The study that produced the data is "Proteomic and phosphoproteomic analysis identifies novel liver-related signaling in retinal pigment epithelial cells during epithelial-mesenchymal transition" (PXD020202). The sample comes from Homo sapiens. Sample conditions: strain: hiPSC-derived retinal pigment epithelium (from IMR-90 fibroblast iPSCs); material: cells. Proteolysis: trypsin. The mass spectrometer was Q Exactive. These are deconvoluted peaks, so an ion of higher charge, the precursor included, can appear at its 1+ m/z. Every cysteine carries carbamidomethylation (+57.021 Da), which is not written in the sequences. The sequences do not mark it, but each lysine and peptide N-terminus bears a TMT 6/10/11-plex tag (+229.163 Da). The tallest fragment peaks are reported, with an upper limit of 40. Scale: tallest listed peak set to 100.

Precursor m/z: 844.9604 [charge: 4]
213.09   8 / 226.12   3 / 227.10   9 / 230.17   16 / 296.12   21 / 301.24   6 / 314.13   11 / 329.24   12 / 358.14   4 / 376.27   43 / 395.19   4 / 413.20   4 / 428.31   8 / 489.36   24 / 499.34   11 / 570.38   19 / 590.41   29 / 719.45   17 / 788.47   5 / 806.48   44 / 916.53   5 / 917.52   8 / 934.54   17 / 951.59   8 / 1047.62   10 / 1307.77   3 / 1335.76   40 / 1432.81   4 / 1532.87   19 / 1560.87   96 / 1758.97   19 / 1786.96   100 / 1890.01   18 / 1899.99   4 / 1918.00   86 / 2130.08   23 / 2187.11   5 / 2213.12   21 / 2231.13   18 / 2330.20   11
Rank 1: VVAAPQRPGTEPQPEMPDTVLQSETLK (99%)
Modifications: only the fixed ones
Molecular formula: C142[13C]8H248N36[15N]2O47S
Theoretical neutral mass: 3375.8114 Da
Precursor mass error: +0.3 ppm
Bonds covered: 19 of 26
Protein's organism: Homo sapiens
Measured neutral mass: 3375.812 Da
Labelled peaks:
mz,ion
376.27,y1
489.36,y2
590.41,y3
719.45,y4
806.48,y5
934.54,y6
1047.62,y7
329.24,b1
428.31,b2
499.34,b3
570.38,b4
951.59,b7
1335.76,b11
1432.81,b12
1560.87,b13
1786.96,b15
1918.00,b16
2130.08,b18
2231.13,b19
2330.20,b20
788.47,y5-H2O
916.53,y6-H2O
917.52,y6-NH3
1899.99,b16-H2O
2213.12,b19-H2O
301.24,a1
1307.77,a11
1532.87,a13
1758.97,a15
1890.01,a16
213.09,internal PD
226.12,internal PQ
227.10,internal EP
296.12,internal PDT-H2O
314.13,internal PDT
358.14,internal PEM
413.20,internal PDTV
230.17,tag ion